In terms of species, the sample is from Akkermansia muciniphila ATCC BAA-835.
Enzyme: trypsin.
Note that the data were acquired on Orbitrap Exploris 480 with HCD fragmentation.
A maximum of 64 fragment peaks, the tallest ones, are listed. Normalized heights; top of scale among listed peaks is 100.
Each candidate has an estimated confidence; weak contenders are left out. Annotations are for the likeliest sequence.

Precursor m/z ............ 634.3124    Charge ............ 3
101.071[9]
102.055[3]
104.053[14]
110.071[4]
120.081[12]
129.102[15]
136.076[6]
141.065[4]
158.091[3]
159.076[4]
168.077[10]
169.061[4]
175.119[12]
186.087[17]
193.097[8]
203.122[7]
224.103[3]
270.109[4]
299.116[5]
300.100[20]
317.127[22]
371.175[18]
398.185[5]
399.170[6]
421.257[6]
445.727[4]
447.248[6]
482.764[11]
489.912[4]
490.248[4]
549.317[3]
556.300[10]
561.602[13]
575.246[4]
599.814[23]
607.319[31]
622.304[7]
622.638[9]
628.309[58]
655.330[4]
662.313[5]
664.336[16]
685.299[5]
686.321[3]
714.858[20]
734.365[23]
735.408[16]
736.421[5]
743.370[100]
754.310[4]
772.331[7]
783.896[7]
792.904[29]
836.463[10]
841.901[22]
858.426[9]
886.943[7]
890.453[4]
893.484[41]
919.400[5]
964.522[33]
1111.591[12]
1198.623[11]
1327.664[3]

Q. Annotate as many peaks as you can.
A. y1 +R (175.119), y3 +FV (421.257), y5 +GE (607.319), y6 +K (735.408), y7 +T (836.463), y8 +G (893.484), y8++ (447.248), y9 +A (964.522), y9++ (482.764), y10 +F (1111.591), y10++ (556.300), y11 +S (1198.623), y11++ (599.814), y12 +E (1327.664), y12++ (664.336), y13++ +T (714.858), y14++ +G (743.370), y15++ +V (792.904), y16++ +M (858.426), y17++ +G (886.943), b2 +QG (186.087), b3 +M (317.127), y12-H2O++ (655.330), y14-H2O++ (734.365), y15-H2O++ (783.896), b2-H2O (168.077), b2-NH3 (169.061), b3-H2O (299.116), b3-NH3 (300.100), b4-H2O (398.185), b4-NH3 (399.170), b7-H2O (685.299), b8-H2O (772.331), b9-H2O (919.400), a1 (101.071), a2 (158.091), p-H2O+++ (628.309), int. GT-H2O (141.065), int. GT (159.076), Imm-E (102.055), Imm-M (104.053), Imm-F (120.081)

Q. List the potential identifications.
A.
1. QGMVGTESFAGTKGEFVR	very high

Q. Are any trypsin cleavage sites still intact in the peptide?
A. 1: after K13.

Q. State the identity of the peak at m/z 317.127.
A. That peak, m/z 317.127, is b3: the first 3 residues (QGM), charge 1+.